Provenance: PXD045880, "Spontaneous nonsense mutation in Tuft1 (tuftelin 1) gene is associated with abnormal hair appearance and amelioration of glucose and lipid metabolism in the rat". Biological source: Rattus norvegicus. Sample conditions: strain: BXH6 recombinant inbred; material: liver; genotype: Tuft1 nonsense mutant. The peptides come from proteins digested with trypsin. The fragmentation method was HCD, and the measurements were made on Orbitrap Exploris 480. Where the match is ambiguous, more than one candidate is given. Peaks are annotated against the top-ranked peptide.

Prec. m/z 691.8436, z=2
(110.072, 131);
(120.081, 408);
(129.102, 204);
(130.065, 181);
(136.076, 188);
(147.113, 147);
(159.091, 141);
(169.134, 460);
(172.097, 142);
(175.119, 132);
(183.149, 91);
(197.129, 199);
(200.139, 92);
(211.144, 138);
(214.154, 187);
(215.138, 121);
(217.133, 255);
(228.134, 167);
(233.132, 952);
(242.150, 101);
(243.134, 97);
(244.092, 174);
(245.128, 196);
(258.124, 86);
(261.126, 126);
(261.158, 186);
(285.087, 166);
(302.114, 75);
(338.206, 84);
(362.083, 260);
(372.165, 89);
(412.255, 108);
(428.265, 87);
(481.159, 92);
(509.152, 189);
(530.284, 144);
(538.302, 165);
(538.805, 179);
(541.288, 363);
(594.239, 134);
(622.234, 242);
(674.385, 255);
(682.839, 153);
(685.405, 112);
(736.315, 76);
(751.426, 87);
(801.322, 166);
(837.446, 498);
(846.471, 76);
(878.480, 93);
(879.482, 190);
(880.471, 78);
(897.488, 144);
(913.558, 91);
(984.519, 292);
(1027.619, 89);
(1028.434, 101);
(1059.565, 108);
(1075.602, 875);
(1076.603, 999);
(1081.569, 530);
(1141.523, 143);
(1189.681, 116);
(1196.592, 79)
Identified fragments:
y9 1081.569
y7 837.446
immonium F 120.081
y9 2+ 541.288
y8 984.519
y6 674.385
immonium Y 136.076
prec-H2O 2+ 682.839
immonium W 159.091
y1 175.119
y10 1196.592
b2 302.114
Top hit: WDPFYSEILGR
Confidence: 90%
Other candidates: none
Modifications: none; Formula: C66H91N15O18; Theoretical neutral mass: 1381.6667 Da; Precursor neutral mass: 1381.673 Da; Order not shown by the fragments: S6-G10